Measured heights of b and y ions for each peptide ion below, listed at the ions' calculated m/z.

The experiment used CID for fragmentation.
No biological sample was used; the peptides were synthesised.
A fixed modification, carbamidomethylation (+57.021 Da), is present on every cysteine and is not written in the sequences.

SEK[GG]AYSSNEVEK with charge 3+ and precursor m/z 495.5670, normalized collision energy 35
147.11 Th, 3 y1
217.08 Th, 16 b2
265.63 Th, 2 b4^2+
276.16 Th, 5 y2
309.66 Th, 4 y5^2+
347.16 Th, 30 b5^2+
353.17 Th, 13 y6^2+
375.22 Th, 11 y3
390.68 Th, 14 b6^2+
396.69 Th, 32 y7^2+
434.20 Th, 7 b7^2+
459.22 Th, 10 b3
478.22 Th, 39 y8^2+
504.27 Th, 12 y4
513.74 Th, 4 y9^2+
530.26 Th, 13 b4
555.74 Th, 8 b9^2+
605.27 Th, 6 b10^2+
618.31 Th, 23 y5
634.81 Th, 100 y10^2+
669.79 Th, 19 b11^2+
693.32 Th, 20 b5
699.33 Th, 5 y11^2+
705.34 Th, 27 y6
780.35 Th, 4 b6
792.37 Th, 35 y7
867.38 Th, 1 b7
955.44 Th, 2 y8

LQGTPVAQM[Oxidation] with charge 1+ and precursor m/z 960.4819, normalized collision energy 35
294.11 Th, 2 y2
365.15 Th, 6 y3
497.27 Th, 10 b5
561.27 Th, 100 y5
596.34 Th, 14 b6
662.32 Th, 7 y6
667.38 Th, 10 b7
719.34 Th, 25 y7
795.44 Th, 57 b8
847.40 Th, 2 y8

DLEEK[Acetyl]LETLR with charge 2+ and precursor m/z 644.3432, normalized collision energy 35
229.12 Th, 13 b2
288.20 Th, 23 y2
358.16 Th, 15 b3
389.25 Th, 97 y3
401.25 Th, 2 y6^2+
465.77 Th, 4 y7^2+
487.20 Th, 15 b4
500.75 Th, 1 b8^2+
518.29 Th, 100 y4
530.29 Th, 52 y8^2+
586.83 Th, 3 y9^2+
631.38 Th, 69 y5
657.31 Th, 28 b5
770.39 Th, 62 b6
801.48 Th, 38 y6
899.44 Th, 67 b7
930.53 Th, 58 y7
1000.48 Th, 23 b8
1059.57 Th, 28 y8
1113.57 Th, 16 b9

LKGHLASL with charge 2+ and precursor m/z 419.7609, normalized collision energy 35
132.10 Th, 13 y1
219.13 Th, 72 y2
242.19 Th, 28 b2
275.18 Th, 2 b5^2+
290.17 Th, 16 y3
299.21 Th, 4 b3
310.70 Th, 16 b6^2+
354.21 Th, 100 b7^2+
363.22 Th, 57 y7^2+
403.26 Th, 18 y4
436.27 Th, 23 b4
540.31 Th, 4 y5
549.35 Th, 43 b5
597.34 Th, 78 y6
620.39 Th, 81 b6
707.42 Th, 25 b7
725.43 Th, 21 y7

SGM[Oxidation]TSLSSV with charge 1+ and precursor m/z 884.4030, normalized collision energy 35
292.15 Th, 4 y3
393.14 Th, 12 b4
405.23 Th, 4 y4
480.18 Th, 20 b5
492.27 Th, 12 y5
593.31 Th, 100 y6
680.29 Th, 73 b7
740.35 Th, 8 y7
767.32 Th, 80 b8

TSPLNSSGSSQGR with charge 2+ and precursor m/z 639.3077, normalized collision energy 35
447.23 Th, 2 y4
513.27 Th, 1 b5
534.26 Th, 1 y5
545.27 Th, 100 y11^2+
588.78 Th, 1 y12^2+
591.28 Th, 4 y6
600.30 Th, 1 b6
678.32 Th, 4 y7
765.35 Th, 5 y8
879.39 Th, 5 y9
1089.53 Th, 3 y11

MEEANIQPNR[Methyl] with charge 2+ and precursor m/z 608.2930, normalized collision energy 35
189.13 Th, 3 y1
261.09 Th, 11 b2
390.13 Th, 8 b3
400.23 Th, 100 y3
461.17 Th, 10 b4
478.25 Th, 6 y8^2+
528.29 Th, 81 y4
542.77 Th, 5 y9^2+
575.21 Th, 13 b5
641.37 Th, 21 y5
688.30 Th, 36 b6
755.42 Th, 24 y6
816.36 Th, 38 b7
826.45 Th, 16 y7
955.50 Th, 18 y8
1027.45 Th, 3 b9
1084.54 Th, 1 y9

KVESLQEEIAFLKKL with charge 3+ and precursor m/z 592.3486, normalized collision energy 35
228.17 Th, 1 b2
260.20 Th, 7 y2
324.73 Th, 4 y5^2+
357.21 Th, 4 b3
360.24 Th, 6 y6^2+
388.29 Th, 6 y3
407.72 Th, 4 b7^2+
416.79 Th, 8 y7^2+
444.25 Th, 2 b4
472.24 Th, 7 b8^2+
481.31 Th, 6 y8^2+
501.38 Th, 9 y4
528.78 Th, 7 b9^2+
545.83 Th, 5 y9^2+
557.33 Th, 12 b5
564.30 Th, 11 b10^2+
609.86 Th, 3 y10^2+
637.83 Th, 2 b11^2+
648.44 Th, 19 y5
666.40 Th, 4 y11^2+
685.39 Th, 9 b6
694.38 Th, 3 b12^2+
709.92 Th, 20 y12^2+
719.48 Th, 27 y6
758.42 Th, 5 b13^2+
774.44 Th, 69 y13^2+
814.43 Th, 27 b7
822.47 Th, 20 b14^2+
823.97 Th, 100 y14^2+
832.57 Th, 12 y7
943.47 Th, 17 b8
961.61 Th, 3 y8
1056.56 Th, 4 b9
1090.65 Th, 2 y9
1127.59 Th, 3 b10
1274.66 Th, 2 b11
1387.75 Th, 3 b12

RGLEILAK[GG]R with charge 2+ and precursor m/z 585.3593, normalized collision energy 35
175.12 Th, 20 y1
214.13 Th, 4 b2
228.63 Th, 2 b4^2+
285.17 Th, 5 b5^2+
301.19 Th, 4 y4^2+
327.21 Th, 17 b3
341.72 Th, 13 b6^2+
357.73 Th, 3 y5^2+
417.26 Th, 12 y2
422.26 Th, 3 y6^2+
456.26 Th, 85 b4
478.80 Th, 4 y7^2+
488.29 Th, 24 y3
498.30 Th, 13 b8^2+
507.31 Th, 5 y8^2+
569.34 Th, 46 b5
601.38 Th, 35 y4
682.42 Th, 51 b6
714.46 Th, 100 y5
753.46 Th, 65 b7
843.50 Th, 13 y6
956.59 Th, 20 y7
995.60 Th, 69 b8
1013.61 Th, 82 y8

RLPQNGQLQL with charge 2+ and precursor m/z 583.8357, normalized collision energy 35
260.16 Th, 6 y2
270.19 Th, 13 b2
373.24 Th, 5 y3
397.72 Th, 4 b7^2+
454.26 Th, 19 b8^2+
495.30 Th, 8 b4
501.30 Th, 6 y4
518.29 Th, 100 b9^2+
558.32 Th, 3 y5
609.35 Th, 6 b5
672.37 Th, 5 y6
794.43 Th, 14 b7
897.48 Th, 18 y8
907.51 Th, 21 b8
1035.57 Th, 1 b9

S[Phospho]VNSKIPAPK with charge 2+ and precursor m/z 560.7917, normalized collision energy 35
244.17 Th, 42 y2
263.17 Th, 2 y5^2+
267.07 Th, 6 b2
298.63 Th, 2 b5^2+
315.20 Th, 6 y3
327.22 Th, 3 y6^2+
355.17 Th, 8 b6^2+
370.74 Th, 65 y7^2+
381.12 Th, 5 b3
403.69 Th, 34 b7^2+
412.26 Th, 94 y4
427.76 Th, 72 y8^2+
439.21 Th, 14 b8^2+
468.15 Th, 9 b4
477.29 Th, 25 y9^2+
487.74 Th, 11 b9^2+
525.34 Th, 50 y5
596.24 Th, 14 b5
653.43 Th, 21 y6
709.33 Th, 21 b6
740.47 Th, 100 y7
806.38 Th, 3 b7
854.51 Th, 9 y8
877.42 Th, 19 b8
974.47 Th, 9 b9

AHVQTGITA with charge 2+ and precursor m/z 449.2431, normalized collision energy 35
191.10 Th, 40 y2
308.17 Th, 1 b3
354.20 Th, 2 b7^2+
361.21 Th, 2 y4
404.72 Th, 100 b8^2+
413.72 Th, 17 y8^2+
436.23 Th, 5 b4
462.26 Th, 4 y5
537.28 Th, 3 b5
594.30 Th, 2 b6
689.38 Th, 2 y7
707.38 Th, 80 b7
808.43 Th, 5 b8